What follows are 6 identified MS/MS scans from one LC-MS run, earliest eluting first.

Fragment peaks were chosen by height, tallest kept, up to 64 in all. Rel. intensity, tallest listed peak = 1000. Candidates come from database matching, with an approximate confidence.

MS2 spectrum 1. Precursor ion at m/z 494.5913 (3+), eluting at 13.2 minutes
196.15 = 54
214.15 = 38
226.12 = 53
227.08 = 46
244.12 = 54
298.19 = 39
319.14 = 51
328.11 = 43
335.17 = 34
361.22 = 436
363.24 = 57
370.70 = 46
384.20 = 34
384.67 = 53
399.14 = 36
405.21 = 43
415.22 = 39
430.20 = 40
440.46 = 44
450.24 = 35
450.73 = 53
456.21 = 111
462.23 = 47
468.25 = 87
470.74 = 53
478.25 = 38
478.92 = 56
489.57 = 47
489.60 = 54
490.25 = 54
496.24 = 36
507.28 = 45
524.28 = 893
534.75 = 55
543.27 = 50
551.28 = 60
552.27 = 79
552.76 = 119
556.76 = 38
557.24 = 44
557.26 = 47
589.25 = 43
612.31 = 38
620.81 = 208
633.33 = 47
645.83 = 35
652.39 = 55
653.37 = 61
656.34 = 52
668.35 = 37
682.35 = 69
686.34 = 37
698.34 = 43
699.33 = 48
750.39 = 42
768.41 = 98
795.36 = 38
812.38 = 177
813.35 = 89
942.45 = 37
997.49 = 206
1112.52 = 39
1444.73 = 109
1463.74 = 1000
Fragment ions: 214.15: a2 | 361.22: y3 | 384.20: y6++ | 468.25: b4-NH3 | 470.74: b8-H2O++ | 490.25: y8-H2O++ | 524.28: y4 | 552.27: b9-H2O++ | 552.76: b9-NH3++ | 556.76: y9++ | 557.26: y9++ isotope | 612.31: y10-NH3++ | 620.81: y10++ | 652.39: y5 | 668.35: y11-H2O++ | 698.34: b6-NH3 | 750.39: y6-NH3 | 812.38: b7-H2O | 813.35: b7-NH3 | 997.49: y8 | 1112.52: y9
Possible identities: {"QLKDTEDKYSVR": "near certain, 99%"}
Modified residues: none
Observed mass: 1480.752 Da
Residues the ladder does not order: Q1-L2, T5-E6, S10-R12

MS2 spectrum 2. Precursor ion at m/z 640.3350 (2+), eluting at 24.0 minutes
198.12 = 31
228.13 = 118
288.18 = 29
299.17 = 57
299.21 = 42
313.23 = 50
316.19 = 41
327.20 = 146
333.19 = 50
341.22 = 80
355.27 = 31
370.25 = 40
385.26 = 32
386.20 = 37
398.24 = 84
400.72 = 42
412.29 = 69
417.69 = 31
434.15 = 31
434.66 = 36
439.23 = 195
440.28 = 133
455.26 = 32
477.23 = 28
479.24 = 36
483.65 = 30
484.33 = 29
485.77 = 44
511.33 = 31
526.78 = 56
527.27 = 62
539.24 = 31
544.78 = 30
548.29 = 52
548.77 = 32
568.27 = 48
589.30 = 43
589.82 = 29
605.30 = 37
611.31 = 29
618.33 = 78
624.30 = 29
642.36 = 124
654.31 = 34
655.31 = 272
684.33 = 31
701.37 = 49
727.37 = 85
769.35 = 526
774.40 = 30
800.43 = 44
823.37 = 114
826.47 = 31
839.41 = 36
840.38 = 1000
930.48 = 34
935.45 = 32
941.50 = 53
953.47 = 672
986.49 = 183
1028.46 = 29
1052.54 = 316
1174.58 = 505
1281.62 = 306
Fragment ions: 228.13: b3 | 299.17: int. IAN | 327.20: b4 | 386.20: int. IANS | 398.24: int. VIAN | 412.29: a5 | 439.23: y3 | 440.28: b5 | 511.33: b6 | 526.78: y9++ | 568.27: y4 | 655.31: y5 | 769.35: y6 | 840.38: y7 | 935.45: y8-H2O | 953.47: y8 | 986.49: b10-H2O | 1052.54: y9
Possible identities: {"GAVVIANSEYTR": "near certain, 99%"}
Modified residues: none
Observed mass: 1278.655 Da
Residues the ladder does not order: G1-V3, Y10-R12

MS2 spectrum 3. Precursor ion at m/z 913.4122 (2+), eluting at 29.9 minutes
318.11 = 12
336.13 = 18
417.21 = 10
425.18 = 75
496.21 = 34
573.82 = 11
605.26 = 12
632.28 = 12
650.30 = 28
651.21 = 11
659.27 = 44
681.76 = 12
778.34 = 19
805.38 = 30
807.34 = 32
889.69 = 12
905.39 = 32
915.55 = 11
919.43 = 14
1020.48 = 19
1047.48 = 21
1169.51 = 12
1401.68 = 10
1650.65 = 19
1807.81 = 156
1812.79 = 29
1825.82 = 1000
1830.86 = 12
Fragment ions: 336.13: b3-H2O | 425.18: b4 | 496.21: b5 | 632.28: y5-H2O | 650.30: y5 | 659.27: b6 | 805.38: y13++ | 919.43: b8 | 1020.48: y8 | 1047.48: b9 | 1825.82: precursor
Possible identities: {"ESHAAYFLQEQDMTR": "near certain, 99%"}
Modified residues: none
Observed mass: 1824.810 Da
Residues the ladder does not order: E1-S2, H3-A4, Q11-R15

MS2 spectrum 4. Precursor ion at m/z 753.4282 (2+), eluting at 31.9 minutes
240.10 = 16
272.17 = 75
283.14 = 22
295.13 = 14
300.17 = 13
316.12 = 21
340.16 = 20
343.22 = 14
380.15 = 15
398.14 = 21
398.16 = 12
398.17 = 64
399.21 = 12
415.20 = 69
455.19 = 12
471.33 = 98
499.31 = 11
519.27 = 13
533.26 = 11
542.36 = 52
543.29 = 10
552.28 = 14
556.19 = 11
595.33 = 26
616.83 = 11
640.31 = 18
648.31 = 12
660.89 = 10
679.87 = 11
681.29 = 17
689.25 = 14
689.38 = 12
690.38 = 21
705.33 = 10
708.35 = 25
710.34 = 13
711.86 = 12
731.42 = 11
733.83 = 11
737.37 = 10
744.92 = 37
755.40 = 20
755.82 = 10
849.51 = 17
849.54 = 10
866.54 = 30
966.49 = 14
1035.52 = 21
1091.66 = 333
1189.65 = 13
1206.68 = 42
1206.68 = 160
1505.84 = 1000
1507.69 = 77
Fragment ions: 272.17: a2 | 300.17: b2 | 340.16: int. PQN | 415.20: b3 | 455.19: int. DPQN | 471.33: y4 | 542.36: y5 | 595.33: y11-NH3++ | 640.31: b5 | 744.92: precursor-NH3++ | 849.51: y8-NH3 | 866.54: y8 | 1035.52: b9 | 1091.66: y10 | 1189.65: y11-NH3 | 1206.68: y11 | 1505.84: precursor
Possible identities: {"WIDPQNPIAPVKK": "very likely, 90%"}
Modified residues: none
Observed mass: 1504.842 Da
Residues the ladder does not order: W1-I2, P4-Q5, N6-I8, P10-K13

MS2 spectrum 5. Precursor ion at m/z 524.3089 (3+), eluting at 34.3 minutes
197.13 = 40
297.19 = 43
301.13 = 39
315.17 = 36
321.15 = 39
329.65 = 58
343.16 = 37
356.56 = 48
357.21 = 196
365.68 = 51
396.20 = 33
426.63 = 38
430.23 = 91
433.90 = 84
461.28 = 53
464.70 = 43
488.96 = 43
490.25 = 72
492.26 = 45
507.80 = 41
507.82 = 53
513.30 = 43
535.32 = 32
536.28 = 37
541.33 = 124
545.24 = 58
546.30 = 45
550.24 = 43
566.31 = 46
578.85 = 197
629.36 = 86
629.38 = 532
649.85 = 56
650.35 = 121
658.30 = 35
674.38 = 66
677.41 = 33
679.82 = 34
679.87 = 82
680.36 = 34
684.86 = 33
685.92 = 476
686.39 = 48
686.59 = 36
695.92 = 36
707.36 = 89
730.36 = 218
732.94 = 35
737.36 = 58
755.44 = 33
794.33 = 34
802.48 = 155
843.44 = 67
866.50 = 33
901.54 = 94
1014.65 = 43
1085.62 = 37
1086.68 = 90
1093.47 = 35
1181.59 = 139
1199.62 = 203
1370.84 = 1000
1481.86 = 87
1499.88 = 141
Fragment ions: 357.21: int. VKE | 507.82: y8++ | 578.85: y10++ | 629.38: y11++ | 674.38: y5 | 677.41: y12-NH3++ | 685.92: y12++ | 802.48: y6 | 901.54: y7 | 1014.65: y8 | 1370.84: y12 | 1481.86: y13-H2O | 1499.88: y13
Possible identities: {"AEITAALVKELREK": "near certain, 99%"}
Modified residues: none
Observed mass: 1569.905 Da
Residues the ladder does not order: E10-K14

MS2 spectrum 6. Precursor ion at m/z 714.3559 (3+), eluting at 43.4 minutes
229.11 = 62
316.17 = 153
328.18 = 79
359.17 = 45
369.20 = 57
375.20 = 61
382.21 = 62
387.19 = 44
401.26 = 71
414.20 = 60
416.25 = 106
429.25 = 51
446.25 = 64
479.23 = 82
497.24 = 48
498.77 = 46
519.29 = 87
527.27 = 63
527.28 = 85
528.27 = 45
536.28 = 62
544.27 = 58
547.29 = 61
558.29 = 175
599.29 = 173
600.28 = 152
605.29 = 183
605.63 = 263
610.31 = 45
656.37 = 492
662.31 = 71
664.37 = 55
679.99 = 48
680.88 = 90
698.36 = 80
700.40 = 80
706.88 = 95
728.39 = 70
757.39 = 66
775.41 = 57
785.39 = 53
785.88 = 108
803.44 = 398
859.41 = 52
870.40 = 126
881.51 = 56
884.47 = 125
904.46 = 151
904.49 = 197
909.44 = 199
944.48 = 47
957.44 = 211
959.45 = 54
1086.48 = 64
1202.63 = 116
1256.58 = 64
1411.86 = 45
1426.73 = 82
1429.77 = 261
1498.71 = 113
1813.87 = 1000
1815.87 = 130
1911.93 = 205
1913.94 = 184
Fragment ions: 316.17: int. PFA | 328.18: b3 | 369.20: y3 | 429.25: int. PFAI | 558.29: int. PFAIE | 599.29: y5 | 600.28: y11++ | 698.36: y6 | 785.39: y15++ | 870.40: y8 | 957.44: y9 | 1086.48: y10 | 1256.58: y12 | 1498.71: y14 | 1813.87: y17
Possible identities: {"EVVPFAIEGIESGDVTEGHR": "near certain, 99%"}
Modified residues: none
Observed mass: 2140.046 Da
Residues the ladder does not order: E1-V3, P4-F5, I7-E8, G13-D14, T16-E17, G18-R20

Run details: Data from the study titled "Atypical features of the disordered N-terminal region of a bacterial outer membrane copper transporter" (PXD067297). Species sampled: Caulobacter vibrioides NA1000. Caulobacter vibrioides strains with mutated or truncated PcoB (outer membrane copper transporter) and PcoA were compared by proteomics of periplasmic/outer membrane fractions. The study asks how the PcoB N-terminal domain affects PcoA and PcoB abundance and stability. enzyme=trypsin. These spectra were measured on timsTOF Pro.